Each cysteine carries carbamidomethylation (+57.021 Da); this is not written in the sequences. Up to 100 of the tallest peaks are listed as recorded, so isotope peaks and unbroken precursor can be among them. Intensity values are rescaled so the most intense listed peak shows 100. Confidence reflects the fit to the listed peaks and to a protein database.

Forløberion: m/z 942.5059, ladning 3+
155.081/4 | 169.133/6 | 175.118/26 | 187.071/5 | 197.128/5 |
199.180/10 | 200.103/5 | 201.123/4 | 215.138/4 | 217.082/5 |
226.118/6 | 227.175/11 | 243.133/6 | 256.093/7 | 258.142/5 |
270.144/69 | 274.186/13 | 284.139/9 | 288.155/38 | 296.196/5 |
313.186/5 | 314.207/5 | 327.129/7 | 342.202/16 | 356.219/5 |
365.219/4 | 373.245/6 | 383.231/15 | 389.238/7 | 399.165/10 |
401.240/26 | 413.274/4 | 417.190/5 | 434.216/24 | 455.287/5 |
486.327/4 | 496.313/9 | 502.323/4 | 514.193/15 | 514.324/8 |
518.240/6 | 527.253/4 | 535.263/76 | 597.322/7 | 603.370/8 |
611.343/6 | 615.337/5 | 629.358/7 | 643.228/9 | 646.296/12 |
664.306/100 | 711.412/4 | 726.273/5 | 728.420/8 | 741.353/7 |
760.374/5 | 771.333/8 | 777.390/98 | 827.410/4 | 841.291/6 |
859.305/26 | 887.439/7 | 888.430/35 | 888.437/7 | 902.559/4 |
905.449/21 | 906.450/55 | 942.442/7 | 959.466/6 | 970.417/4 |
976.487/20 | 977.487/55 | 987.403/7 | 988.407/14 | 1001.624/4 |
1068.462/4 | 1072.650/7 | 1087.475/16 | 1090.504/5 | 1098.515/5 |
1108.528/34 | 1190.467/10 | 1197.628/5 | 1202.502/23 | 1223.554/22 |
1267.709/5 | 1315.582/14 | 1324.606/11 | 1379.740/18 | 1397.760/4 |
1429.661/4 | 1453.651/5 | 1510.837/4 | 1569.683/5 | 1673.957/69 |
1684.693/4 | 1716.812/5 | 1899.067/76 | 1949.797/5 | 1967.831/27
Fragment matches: 389.238 y(3) | 502.323 y(4) | 603.370 y(5) | 902.559 y(8) | 1001.624 y(9) | 1072.650 y(10) | 1673.957 y(17) | 1899.067 y(20) | 187.071 b(2) | 258.142 y(2)-18 | 1267.709 y(27)-18^2 | 256.093 b(3)-18 | 327.129 b(4)-18
Proposed sequence: GESALESGPVPGAPGGGPVHAVTVVTLLEK - high
PTMs: none; Calculated monoisotopic mass: 2824.4971 Da; Mass error: -0.4 ppm; Cleavages seen: 9 of 29; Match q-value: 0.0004; Order not shown by the fragments: G1-E2, S3-V10, P11-A13, P14-H20, T23-V25, L28-K30

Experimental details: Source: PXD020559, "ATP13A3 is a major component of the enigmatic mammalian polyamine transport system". The sample analysed here came from Cricetulus griseus. The peptides come from proteins digested with trypsin. Instrument: Q Exactive HF. Multiply charged fragments may be listed at their singly charged m/z, since the data were charge-deconvoluted.